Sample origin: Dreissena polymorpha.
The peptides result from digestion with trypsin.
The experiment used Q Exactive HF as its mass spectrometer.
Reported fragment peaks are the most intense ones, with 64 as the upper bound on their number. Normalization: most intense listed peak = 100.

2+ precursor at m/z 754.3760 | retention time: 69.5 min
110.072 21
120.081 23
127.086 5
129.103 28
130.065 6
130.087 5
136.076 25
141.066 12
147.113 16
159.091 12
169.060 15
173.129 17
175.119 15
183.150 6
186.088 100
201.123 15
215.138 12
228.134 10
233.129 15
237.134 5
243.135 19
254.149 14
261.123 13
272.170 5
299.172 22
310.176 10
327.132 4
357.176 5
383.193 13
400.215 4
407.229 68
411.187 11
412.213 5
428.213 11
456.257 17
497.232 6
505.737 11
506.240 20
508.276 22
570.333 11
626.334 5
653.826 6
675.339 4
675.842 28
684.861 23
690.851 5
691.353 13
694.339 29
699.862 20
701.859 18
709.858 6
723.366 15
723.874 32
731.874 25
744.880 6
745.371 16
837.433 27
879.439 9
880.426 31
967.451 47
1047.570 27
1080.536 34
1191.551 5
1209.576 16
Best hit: ANLELSWGETPYK
Certainty: confident
Modified residues: none; Chemical formula: C69H102N16O22; Monoisotopic mass: 1506.7355 Da; Mass error: +1.3 ppm; Protein: Uncharacterized protein (DPMN_105037, A0A9D4HGB3); Protein positions: 589-601; Precursor neutral mass: 1506.737 Da
Labelled peaks:
147.11 → y1
310.18 → y2
407.23 → y3
508.28 → y4
694.34 → y6
880.43 → y7
967.45 → y8
1080.54 → y9
1209.58 → y10
186.09 → b2
299.17 → b3
428.21 → b4
129.10 → y1-H2O
130.09 → y1-NH3
709.86 → y12-H2O 2+
169.06 → b2-NH3
411.19 → b4-NH3
745.37 → parent-H2O 2+
173.13 → LS-CO internal
201.12 → LS internal
215.14 → LE-CO internal
228.13 → NL internal
233.13 → PY-CO internal
243.14 → LE internal
261.12 → PY internal
357.18 → NLE internal
136.08 → Imm-Y
159.09 → Imm-W